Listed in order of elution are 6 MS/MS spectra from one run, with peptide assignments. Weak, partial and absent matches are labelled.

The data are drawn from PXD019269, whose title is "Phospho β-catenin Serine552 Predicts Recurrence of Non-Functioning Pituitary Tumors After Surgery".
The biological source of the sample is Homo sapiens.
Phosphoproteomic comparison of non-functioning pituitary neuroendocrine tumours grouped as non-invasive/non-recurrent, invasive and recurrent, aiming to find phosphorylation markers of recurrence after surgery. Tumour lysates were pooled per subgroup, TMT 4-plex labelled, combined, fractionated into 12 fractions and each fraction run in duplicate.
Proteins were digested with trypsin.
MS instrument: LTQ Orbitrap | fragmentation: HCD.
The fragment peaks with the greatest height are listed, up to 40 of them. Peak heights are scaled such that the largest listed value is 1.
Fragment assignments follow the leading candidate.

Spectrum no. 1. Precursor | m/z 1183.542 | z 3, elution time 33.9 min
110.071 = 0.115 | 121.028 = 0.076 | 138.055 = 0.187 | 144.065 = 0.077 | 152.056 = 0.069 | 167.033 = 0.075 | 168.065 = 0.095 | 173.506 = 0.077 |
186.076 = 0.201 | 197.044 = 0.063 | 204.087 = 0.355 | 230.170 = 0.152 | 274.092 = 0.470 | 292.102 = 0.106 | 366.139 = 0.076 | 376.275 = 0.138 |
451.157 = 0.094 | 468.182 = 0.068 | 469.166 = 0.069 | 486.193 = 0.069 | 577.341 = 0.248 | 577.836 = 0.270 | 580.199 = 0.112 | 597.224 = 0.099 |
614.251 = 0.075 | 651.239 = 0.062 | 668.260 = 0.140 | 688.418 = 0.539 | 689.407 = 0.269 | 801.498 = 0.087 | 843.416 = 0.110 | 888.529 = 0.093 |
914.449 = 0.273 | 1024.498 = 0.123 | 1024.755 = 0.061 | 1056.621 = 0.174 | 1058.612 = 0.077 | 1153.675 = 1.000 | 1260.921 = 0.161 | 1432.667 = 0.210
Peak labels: 376.275 = y1, 688.418 = y4, 801.498 = y5, 888.529 = y6, 1056.621 = y8, 1153.675 = y9, 577.341 = y9^2, 1432.667 = y24^2, 486.193 = b5, 614.251 = b6, 1024.498 = y17-NH3^2, 468.182 = b5-H2O, 469.166 = b5-NH3, 597.224 = b6-NH3, 668.260 = b7-NH3, 110.071 = H immonium, 230.170 = intact tag
Sequences that fit:
#1 AEGNNQAPGEEEEEEEEATNTHPPASLPSQK[+229.1629] (high)
PTMs: a TMT 6/10/11-plex tag on K31 | Precursor neutral mass: 3547.604 Da

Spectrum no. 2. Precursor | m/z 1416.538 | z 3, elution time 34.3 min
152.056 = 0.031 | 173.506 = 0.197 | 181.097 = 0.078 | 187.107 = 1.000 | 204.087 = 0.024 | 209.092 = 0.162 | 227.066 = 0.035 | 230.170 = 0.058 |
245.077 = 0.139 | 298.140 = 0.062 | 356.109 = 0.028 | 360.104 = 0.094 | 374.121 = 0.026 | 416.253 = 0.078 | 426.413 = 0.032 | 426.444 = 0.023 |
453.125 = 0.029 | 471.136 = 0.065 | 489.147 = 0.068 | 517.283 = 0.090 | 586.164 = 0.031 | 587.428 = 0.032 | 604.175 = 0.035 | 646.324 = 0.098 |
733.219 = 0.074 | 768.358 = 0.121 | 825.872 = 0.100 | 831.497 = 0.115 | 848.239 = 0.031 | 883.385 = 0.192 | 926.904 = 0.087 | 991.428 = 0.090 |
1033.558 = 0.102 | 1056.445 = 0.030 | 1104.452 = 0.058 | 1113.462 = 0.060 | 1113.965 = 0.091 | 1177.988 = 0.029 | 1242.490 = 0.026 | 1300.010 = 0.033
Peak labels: 187.107 = y2, 587.428 = b1, 831.497 = b3, 416.253 = b3^2, 1033.558 = b5, 517.283 = b5^2, 646.324 = b7^2, 768.358 = b9^2, 825.872 = b10^2, 883.385 = b11^2, 926.904 = b12^2, 991.428 = b13^2, 1113.462 = b15^2, 1177.988 = b16^2, 1242.490 = b17^2, 1300.010 = b18^2, 298.140 = y3-H2O, 1104.452 = b15-H2O^2, 227.066 = internal ED-H2O, 245.077 = internal ED, 356.109 = internal DEE-H2O, 360.104 = internal EDD, 374.121 = internal DEE, 489.147 = internal EEDD, 230.170 = intact tag, 1113.965 = b15^2 isotope
Sequences that fit:
#1 [+229.1629]-K[+229.1629]EDSDEEEDDDSEEDEEDDEDEDEDEDEIEPA (high)
PTMs: a TMT 6/10/11-plex tag on the N-terminus and a TMT 6/10/11-plex tag on K1 | Precursor neutral mass: 4246.592 Da | Peptide ends: one end was not made by the enzyme

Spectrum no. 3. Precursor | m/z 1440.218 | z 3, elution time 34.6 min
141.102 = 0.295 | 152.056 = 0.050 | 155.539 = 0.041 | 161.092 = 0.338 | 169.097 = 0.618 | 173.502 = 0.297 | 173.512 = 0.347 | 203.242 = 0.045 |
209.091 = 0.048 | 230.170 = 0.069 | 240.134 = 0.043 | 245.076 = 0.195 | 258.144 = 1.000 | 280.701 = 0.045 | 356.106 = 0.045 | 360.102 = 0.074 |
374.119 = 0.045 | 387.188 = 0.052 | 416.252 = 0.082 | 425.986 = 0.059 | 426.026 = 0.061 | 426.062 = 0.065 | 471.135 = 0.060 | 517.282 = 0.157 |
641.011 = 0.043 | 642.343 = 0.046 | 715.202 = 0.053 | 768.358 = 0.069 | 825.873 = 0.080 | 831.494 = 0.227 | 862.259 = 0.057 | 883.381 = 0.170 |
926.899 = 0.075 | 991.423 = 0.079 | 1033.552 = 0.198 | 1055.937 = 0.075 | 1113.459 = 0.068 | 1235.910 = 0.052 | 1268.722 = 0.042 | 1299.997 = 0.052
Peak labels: 161.092 = y2, 258.144 = y3, 387.188 = y4, 831.494 = b3, 416.252 = b3^2, 1033.552 = b5, 517.282 = b5^2, 768.358 = b9^2, 825.873 = b10^2, 883.381 = b11^2, 926.899 = b12^2, 991.423 = b13^2, 1055.937 = b14^2, 1113.459 = b15^2, 1299.997 = b18^2, 240.134 = y3-H2O, 141.102 = internal PA-CO, 169.097 = internal PA, 245.076 = internal ED, 356.106 = internal DEE-H2O, 360.102 = internal EDD, 374.119 = internal DEE, 230.170 = intact tag
Sequences that fit:
#1 [+229.1629]-K[+229.1629]EDSDEEEDDDSEEDEEDDEDEDEDEDEIEPAA (high)
PTMs: a TMT 6/10/11-plex tag on the N-terminus and a TMT 6/10/11-plex tag on K1 | Precursor neutral mass: 4317.632 Da | Peptide ends: one end was not made by the enzyme

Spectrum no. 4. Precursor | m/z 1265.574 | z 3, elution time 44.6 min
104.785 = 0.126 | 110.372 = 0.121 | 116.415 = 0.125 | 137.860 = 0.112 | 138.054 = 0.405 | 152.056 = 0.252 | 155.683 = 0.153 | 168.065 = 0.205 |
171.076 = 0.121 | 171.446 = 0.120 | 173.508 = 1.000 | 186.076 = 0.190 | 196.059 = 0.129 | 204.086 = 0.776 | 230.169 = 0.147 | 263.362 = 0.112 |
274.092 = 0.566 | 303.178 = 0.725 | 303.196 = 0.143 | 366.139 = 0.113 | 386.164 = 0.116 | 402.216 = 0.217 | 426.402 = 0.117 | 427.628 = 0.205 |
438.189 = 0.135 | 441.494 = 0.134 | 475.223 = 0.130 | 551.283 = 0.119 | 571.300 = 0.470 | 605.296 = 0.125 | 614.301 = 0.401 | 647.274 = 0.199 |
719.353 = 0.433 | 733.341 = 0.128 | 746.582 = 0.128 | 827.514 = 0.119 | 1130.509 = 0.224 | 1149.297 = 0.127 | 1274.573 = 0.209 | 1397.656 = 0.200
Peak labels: 303.178 = y2, 475.223 = y4, 647.274 = y6, 614.301 = y12^2, 1397.656 = y14, 402.216 = b2, 719.353 = b5, 1274.573 = b11, 605.296 = y12-H2O^2, 386.164 = internal AQGE, 551.283 = internal P[+15.9949]GLP[+15.9949]GP, 230.169 = intact tag
Sequences that fit:
#1 [+229.1629]-GDP[+15.9949]GFP[+15.9949]GAQGEP[+15.9949]GSQGEPGDP[+15.9949]GLP[+15.9949]GPP[+15.9949]GLSIGDGDQR (very low)
#2 [+229.1629]-GDP[+15.9949]GFP[+15.9949]GAQGEPGSQGEP[+15.9949]GDP[+15.9949]GLP[+15.9949]GPP[+15.9949]GLSIGDGDQR (very low)
#3 [+229.1629]-GDP[+15.9949]GFP[+15.9949]GAQGEP[+15.9949]GSQGEP[+15.9949]GDPGLP[+15.9949]GPP[+15.9949]GLSIGDGDQR (very low)
Precursor neutral mass: 3793.700 Da

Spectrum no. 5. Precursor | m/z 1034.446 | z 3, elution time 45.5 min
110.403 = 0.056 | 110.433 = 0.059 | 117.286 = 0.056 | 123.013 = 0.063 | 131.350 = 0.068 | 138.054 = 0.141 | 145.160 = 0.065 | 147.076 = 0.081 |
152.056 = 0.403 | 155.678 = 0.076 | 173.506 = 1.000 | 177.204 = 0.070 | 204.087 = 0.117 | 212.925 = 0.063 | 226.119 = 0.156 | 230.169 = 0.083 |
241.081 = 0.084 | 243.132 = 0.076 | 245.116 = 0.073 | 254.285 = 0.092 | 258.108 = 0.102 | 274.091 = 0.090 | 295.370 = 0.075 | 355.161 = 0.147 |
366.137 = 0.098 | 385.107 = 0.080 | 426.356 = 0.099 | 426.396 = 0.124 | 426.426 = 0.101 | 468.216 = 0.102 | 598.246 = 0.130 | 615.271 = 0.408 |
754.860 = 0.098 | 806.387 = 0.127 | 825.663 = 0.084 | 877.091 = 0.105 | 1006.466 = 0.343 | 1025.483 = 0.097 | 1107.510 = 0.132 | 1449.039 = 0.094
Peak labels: 147.076 = y1, 615.271 = y5, 806.387 = b5, 1006.466 = b7, 1107.510 = b8, 598.246 = y5-NH3, 355.161 = internal EPQ, 230.169 = intact tag
Sequences that fit:
#1 [+229.1629]-SISC[+57.0215]EEATC[+57.0215]SDTSESILEEEPQENQ (low)
Precursor neutral mass: 3100.316 Da

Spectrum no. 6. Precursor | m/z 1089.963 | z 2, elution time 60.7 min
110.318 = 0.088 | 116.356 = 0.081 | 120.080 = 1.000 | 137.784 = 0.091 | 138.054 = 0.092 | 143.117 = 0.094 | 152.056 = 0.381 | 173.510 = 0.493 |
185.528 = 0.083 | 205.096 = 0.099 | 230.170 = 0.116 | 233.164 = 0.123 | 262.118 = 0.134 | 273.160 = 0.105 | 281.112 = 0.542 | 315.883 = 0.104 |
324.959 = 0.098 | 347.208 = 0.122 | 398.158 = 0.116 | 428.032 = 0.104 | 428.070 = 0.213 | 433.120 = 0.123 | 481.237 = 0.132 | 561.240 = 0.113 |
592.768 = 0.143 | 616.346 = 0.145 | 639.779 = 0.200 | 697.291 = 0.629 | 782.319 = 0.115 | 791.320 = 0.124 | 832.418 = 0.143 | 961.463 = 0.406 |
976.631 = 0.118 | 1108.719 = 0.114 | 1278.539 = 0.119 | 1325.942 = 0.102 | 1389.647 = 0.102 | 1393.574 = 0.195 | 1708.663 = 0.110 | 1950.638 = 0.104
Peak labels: 281.112 = y2, 616.346 = b3, 832.418 = b5, 961.463 = b6, 1278.539 = b9, 639.779 = b9^2, 1393.574 = b10, 697.291 = b10^2, 791.320 = b12^2, 782.319 = b12-H2O^2, 205.096 = internal GF, 262.118 = internal GFG, 433.120 = internal SDDD, 120.080 = F immonium, 230.170 = intact tag
Sequences that fit:
#1 [+229.1629]-KEESEESDDDMGFGLFD (moderate)
#2 K[+229.1629]EESEESDDDMGFGLFD (very low)
Precursor neutral mass: 2177.911 Da